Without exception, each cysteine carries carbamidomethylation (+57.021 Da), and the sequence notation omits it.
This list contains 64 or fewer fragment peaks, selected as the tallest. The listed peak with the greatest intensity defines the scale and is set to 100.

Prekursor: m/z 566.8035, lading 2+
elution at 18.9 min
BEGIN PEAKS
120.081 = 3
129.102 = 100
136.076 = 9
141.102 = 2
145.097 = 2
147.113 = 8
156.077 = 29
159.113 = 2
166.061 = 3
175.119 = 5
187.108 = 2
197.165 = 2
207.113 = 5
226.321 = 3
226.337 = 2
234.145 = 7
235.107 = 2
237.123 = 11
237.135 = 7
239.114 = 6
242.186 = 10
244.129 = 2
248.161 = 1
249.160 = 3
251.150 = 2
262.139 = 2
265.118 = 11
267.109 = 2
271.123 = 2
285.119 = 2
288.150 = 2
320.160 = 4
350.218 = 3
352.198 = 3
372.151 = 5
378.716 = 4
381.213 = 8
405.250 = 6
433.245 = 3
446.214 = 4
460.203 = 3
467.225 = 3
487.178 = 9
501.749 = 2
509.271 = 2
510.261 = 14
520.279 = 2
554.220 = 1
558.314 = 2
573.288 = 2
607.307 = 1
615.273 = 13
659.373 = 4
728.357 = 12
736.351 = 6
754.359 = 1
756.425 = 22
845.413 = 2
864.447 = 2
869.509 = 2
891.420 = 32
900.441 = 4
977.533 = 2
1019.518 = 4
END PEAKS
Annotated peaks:
* 136.076 = Y immonium
* 156.077 = y1
* 242.186 = b2
* 267.109 = y2-H2O
* 285.119 = y2
* 372.151 = y3
* 405.250 = b3
* 446.214 = y7++
* 460.203 = internal KN[Deamidated]SE
* 487.178 = y4
* 501.749 = y8-NH3++
* 510.261 = y8++
* 520.279 = internal YLKN[Deamidated]
* 615.273 = y5
* 728.357 = y6
* 891.420 = y7
* 977.533 = b8
* 1019.518 = y8
Peptide: IKYLKN[Deamidated]SEH
Certainty: 0.99
Modifications: deamidation on N6
Precursor error: +0.0 ppm
Backbone bonds with an ion: 8 of 8
Measured neutral mass: 1131.592 Da
Order not fixed by the main ion series: none

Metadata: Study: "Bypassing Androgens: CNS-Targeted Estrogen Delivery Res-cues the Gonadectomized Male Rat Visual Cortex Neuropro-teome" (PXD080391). Sample: Rattus norvegicus. Sample details: strain: Brown Norway; material: visual cortex; treatment: orchiectomy. Digestion of the proteins employed trypsin. The data come from Orbitrap Exploris 480.